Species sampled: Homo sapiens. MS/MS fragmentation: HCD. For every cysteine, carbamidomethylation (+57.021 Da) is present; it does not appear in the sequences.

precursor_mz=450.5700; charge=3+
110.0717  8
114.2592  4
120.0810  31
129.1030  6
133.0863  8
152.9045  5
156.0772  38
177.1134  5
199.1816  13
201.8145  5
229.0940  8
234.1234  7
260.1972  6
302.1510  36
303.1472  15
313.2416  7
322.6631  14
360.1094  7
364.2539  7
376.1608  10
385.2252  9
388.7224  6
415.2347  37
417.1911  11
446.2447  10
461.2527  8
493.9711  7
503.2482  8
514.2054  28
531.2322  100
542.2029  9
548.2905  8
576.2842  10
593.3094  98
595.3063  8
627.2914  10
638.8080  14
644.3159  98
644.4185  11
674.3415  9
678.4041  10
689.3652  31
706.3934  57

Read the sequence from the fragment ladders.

Neutral precursor mass: 1348.688 Da, from m/z 450.5700 at charge 3+.

Starting from water plus a proton (19.018), the y series reads from the C-terminus:
y1 156.0772: +137.0594 = H
y2 303.1472: +147.0700 = F
y3 417.1911: +114.0439 = N
y4 531.2322: +114.0411 = N
y5 644.3159: +113.0837 = L/I
From: last y ion; to: whole peptide (MH+); difference: 705.38 = an unresolved gap

We read the b series from the N-terminus, starting from a proton (1.007):
b? 446.2447: +445.2374 = an unresolved gap
b? 593.3094: +147.0647 = F
b? 706.3934: +113.0840 = L/I

Combined: <gap 445.2374>FLLNNFH. These steps give only the mass of each gap. Any L could be I.

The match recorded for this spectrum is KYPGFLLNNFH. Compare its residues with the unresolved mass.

445.2374 = KYPG (calculated 445.233)
Total: 1348.693 Da calculated, 1348.688 Da from the precursor.

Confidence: highly likely, 90%
Fragment ions:
imm(H): 110.0717
imm(F): 120.0810
y1: 156.0772
internal NN: 229.0940
internal PGF: 302.1510
y2: 303.1472
y5^2: 322.6631
internal NNF: 376.1608
internal PGFL: 415.2347
y3: 417.1911
b4: 446.2447
y4-NH3: 514.2054
y4: 531.2322
b5-NH3: 576.2842
b5: 593.3094
y5-NH3: 627.2914
y5: 644.3159
a6: 678.4041
b6-NH3: 689.3652
b6: 706.3934